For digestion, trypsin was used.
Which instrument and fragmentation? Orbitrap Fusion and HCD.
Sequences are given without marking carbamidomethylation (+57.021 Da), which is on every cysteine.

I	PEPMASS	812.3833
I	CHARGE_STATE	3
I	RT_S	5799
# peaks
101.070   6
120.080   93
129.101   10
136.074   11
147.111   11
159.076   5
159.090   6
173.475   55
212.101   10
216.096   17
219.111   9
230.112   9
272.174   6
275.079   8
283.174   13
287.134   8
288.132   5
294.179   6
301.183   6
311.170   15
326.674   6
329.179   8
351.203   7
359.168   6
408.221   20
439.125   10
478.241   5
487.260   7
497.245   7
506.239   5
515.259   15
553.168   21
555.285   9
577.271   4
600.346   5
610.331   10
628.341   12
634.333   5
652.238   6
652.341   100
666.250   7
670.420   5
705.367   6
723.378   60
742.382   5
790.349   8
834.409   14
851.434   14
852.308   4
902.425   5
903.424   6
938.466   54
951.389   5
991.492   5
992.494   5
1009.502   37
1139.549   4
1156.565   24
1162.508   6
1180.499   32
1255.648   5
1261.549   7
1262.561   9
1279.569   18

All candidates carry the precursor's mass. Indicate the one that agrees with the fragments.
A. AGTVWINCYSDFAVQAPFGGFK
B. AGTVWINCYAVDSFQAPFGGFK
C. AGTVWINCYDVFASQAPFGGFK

C fits best. A count of matched b and y ions gives 15 for A, 15 for B and 20 for C.

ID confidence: highly likely
Peaks accounted for: y_1+ 147.111, y_2+ 294.179, y_3+ 351.203, y_4+ 408.221, y_5+ 555.285, y_6+ 652.341, y_6++ 326.674, y_7+ 723.378, y_8+ 851.434, y_9+ 938.466, y_10+ 1009.502, y_11+ 1156.565, y_12+ 1255.648, b_3+ 230.112, b_4+ 329.179, b_5+ 515.259, b_6+ 628.341, b_7+ 742.382, b_10+ 1180.499, b_11+ 1279.569, y_1-H2O+ 129.101, y_8-NH3+ 834.409, y_10-H2O+ 991.492, y_11-NH3+ 1139.549, b_3-H2O+ 212.101, b_4-H2O+ 311.170, b_5-H2O+ 497.245, b_6-H2O+ 610.331, b_11-H2O+ 1261.549, a_2+ 101.070, a_4+ 301.183, a_5+ 487.260, a_6+ 600.346, internal GT 159.076, internal SQ 216.096, internal FA 219.111, internal NC 275.079, internal ASQ 287.134, internal PFGG 359.168, internal CYD 439.125, internal PFGGF 506.239, internal NCYD 553.168, imm(F) 120.080, imm(Y) 136.074, imm(W) 159.090, y_10-H2O+ isotope 992.494, b_11-H2O+ isotope 1262.561